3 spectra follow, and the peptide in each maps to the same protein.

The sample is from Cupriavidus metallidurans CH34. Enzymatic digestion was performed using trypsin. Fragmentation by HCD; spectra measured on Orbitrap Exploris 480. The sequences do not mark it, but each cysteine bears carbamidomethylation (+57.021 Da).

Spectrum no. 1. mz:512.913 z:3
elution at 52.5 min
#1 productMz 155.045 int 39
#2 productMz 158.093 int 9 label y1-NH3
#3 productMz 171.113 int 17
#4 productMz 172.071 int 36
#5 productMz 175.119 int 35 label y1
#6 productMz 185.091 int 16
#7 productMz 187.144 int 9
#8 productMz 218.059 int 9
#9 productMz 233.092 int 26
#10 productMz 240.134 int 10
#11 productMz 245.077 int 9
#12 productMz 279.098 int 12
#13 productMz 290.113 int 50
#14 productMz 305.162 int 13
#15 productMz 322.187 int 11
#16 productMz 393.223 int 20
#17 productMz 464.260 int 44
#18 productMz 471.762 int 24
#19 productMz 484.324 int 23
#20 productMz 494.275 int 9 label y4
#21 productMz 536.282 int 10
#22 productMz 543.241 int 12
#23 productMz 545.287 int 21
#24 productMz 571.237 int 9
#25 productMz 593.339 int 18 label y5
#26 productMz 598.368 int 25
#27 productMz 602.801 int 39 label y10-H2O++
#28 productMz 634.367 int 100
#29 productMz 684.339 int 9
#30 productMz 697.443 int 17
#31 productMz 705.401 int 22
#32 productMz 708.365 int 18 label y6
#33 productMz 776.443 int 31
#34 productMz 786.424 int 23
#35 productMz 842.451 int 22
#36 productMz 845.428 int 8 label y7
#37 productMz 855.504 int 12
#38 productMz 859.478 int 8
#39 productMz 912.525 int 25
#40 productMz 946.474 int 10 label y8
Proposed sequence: PGCYLTHDVGVYR, firm

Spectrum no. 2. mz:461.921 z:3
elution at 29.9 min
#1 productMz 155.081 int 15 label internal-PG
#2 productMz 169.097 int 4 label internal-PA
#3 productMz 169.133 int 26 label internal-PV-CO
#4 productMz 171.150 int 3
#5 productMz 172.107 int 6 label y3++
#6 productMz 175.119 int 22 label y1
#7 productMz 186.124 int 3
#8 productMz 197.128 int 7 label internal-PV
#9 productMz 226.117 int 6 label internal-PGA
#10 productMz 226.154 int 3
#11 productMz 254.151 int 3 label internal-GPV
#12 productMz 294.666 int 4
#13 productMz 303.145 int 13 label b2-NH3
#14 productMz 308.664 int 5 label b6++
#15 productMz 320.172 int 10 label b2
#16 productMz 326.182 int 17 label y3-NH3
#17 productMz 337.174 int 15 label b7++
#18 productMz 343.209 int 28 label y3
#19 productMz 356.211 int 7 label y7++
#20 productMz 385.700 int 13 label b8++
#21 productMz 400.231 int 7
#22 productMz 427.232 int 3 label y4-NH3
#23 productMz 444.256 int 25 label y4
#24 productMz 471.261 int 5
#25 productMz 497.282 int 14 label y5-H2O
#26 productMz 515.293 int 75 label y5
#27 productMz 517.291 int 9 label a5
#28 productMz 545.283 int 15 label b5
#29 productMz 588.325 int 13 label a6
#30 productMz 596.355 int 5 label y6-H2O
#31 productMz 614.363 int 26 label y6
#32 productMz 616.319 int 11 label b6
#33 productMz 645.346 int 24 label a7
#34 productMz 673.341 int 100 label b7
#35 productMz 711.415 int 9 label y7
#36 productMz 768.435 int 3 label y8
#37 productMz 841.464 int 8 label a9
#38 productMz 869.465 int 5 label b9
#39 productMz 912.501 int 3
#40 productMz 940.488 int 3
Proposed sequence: YRPGAAGPVATPAR, firm

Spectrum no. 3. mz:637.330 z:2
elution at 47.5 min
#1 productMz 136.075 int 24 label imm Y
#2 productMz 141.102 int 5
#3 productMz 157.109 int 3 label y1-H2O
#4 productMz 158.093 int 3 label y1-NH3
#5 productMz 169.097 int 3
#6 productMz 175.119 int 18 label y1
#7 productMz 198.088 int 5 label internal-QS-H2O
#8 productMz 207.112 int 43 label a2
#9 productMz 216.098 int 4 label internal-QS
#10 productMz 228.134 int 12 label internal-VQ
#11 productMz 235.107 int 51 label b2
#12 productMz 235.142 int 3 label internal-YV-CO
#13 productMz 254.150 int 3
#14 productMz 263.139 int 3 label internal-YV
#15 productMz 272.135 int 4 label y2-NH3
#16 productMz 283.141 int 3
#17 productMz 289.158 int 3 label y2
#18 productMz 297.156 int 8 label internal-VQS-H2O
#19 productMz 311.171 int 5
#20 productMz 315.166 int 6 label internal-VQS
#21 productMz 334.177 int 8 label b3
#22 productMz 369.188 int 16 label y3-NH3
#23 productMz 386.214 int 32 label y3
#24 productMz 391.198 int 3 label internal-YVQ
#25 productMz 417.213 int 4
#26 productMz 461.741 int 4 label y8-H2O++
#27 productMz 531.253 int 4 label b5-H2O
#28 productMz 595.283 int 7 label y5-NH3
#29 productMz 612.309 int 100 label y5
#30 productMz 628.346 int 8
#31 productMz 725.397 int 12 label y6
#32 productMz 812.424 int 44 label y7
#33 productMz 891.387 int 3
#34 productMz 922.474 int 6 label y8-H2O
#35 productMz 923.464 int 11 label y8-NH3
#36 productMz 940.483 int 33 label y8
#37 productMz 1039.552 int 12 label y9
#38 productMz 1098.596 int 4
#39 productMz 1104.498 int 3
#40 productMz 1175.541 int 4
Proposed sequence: AYVQSIPEPNR, firm

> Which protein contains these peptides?
Enzyme (Rmet_4770, Q1LDZ4).

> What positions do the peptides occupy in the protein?
PGCYLTHDVGVYR (276-288), AYVQSIPEPNR (316-326), YRPGAAGPVATPAR (349-362).

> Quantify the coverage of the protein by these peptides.
Residues covered: 38; residues in the protein: 423; coverage: 9%.